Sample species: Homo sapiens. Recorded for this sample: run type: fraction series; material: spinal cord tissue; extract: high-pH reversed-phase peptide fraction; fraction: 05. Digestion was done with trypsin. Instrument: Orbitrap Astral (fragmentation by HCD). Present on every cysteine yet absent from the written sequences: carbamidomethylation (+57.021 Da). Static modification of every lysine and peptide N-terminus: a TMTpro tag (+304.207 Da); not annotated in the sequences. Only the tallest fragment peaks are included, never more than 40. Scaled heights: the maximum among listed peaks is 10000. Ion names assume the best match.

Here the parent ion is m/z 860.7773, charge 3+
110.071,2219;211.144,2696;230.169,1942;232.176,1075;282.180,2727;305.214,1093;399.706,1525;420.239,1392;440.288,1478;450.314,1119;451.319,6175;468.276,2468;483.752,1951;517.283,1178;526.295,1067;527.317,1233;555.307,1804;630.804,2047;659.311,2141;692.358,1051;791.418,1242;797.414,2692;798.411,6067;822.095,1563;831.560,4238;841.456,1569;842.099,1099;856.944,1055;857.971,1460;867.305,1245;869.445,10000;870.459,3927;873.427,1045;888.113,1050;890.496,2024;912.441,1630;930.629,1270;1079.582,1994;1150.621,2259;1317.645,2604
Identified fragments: y1 +K 451.319 | y4 +ACD 797.414 | y5 +D 912.441 | y9++ 630.804 | y10++ +G 659.311 | b1 +Y 468.276 | b2 +S 555.307 | b4 +WG 798.411 | b5 +A 869.445 | b7 +PL 1079.582 | b8 +A 1150.621 | a2 527.317 | a5 841.456 | int. PL 211.144 | int. APL 282.180 | immonium H 110.071 | whole tag 305.214
Call: YSWGAPLAIGPGGHDACDK
Match probability: 99%
PTMs: only the fixed ones | Elemental formula: C103[13C]14H176N26[15N]4O33S | Monoisotopic mass: 2579.3088 Da | Share of listed intensity explained: 57% | Backbone bonds with an ion: 11 of 18 | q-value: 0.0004 | Species: Homo sapiens